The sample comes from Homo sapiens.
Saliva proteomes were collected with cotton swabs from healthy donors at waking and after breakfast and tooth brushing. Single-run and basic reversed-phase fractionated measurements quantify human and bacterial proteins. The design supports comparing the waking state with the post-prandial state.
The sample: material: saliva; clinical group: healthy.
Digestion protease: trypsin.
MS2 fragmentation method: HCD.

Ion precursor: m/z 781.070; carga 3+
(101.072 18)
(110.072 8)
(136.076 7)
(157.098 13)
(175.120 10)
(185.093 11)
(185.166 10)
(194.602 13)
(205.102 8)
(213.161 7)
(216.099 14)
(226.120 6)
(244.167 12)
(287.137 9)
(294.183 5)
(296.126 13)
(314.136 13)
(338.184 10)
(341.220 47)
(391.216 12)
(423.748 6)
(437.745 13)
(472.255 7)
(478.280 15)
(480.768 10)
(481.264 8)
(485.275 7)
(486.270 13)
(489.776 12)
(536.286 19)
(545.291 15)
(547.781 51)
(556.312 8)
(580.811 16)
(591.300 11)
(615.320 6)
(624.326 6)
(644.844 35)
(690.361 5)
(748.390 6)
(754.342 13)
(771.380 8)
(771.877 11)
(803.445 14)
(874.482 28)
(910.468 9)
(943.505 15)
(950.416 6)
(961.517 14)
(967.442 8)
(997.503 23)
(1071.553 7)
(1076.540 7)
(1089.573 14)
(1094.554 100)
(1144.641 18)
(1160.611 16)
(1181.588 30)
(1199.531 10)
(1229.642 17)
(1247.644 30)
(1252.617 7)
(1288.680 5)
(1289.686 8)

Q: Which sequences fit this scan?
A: LVQHPDLASQASPSEPQAGSPPK
Assignment confidence: 99%

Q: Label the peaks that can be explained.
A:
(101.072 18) Q immonium
(110.072 8) H immonium
(136.076 7) ?
(157.098 13) int(SP-28)
(175.120 10) ?
(185.093 11) int(SP)
(185.166 10) a2
(194.602 13) ?
(205.102 8) ?
(213.161 7) b2
(216.099 14) int(SQ)
(226.120 6) int(PQ)
(244.167 12) y2
(287.137 9) int(ASQ)
(294.183 5) ?
(296.126 13) int(PSE-18)
(314.136 13) int(PSE)
(338.184 10) ?
(341.220 47) b3
(391.216 12) y8^2
(423.748 6) ?
(437.745 13) b8^2
(472.255 7) b9-18^2
(478.280 15) b4
(480.768 10) ?
(481.264 8) b9^2
(485.275 7) y5
(486.270 13) ?
(489.776 12) ?
(536.286 19) b10-18^2
(545.291 15) b10^2
(547.781 51) y11^2
(556.312 8) y6
(580.811 16) b11^2
(591.300 11) y12^2
(615.320 6) b12-18^2
(624.326 6) b12^2
(644.844 35) ?
(690.361 5) b6
(748.390 6) ?
(754.342 13) ?
(771.380 8) ?
(771.877 11) ?
(803.445 14) b7
(874.482 28) b8
(910.468 9) y9
(943.505 15) b9-18
(950.416 6) ?
(961.517 14) b9
(967.442 8) ?
(997.503 23) y10
(1071.553 7) ?
(1076.540 7) y11-18
(1089.573 14) b10
(1094.554 100) y11
(1144.641 18) ?
(1160.611 16) b11
(1181.588 30) y12
(1199.531 10) ?
(1229.642 17) b12-18
(1247.644 30) b12
(1252.617 7) y13
(1288.680 5) ?
(1289.686 8) ?

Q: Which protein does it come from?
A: Ankyrin repeat domain-containing protein 35 (ANKRD35, Q8N283), residues 252 to 274.